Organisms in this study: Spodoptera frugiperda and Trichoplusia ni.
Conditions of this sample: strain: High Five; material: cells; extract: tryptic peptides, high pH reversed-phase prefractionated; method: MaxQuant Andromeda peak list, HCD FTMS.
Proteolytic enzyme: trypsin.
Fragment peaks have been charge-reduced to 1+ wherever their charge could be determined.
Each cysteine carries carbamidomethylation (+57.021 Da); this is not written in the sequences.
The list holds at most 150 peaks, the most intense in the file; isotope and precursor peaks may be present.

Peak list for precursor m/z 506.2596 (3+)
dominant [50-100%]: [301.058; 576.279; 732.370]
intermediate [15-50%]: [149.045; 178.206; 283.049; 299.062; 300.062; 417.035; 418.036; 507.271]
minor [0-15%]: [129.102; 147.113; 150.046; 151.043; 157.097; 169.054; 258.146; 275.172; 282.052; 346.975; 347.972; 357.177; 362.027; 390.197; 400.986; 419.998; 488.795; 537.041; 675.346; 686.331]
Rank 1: QDLLSEVGVWDQK - secure
Theoretical neutral mass: 1515.7569 Da; Error: +0.0 ppm; Intensity explained: 31%; Bonds covered: 8 of 12; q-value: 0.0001; Organism: Trichoplusia ni
Explained peaks:
129.102 → y1-H2O
147.113 → y1
258.146 → y2-NH3
275.172 → y2
357.177 → b3
390.197 → y3
576.279 → y4
675.346 → y5
686.331 → b6
732.370 → y6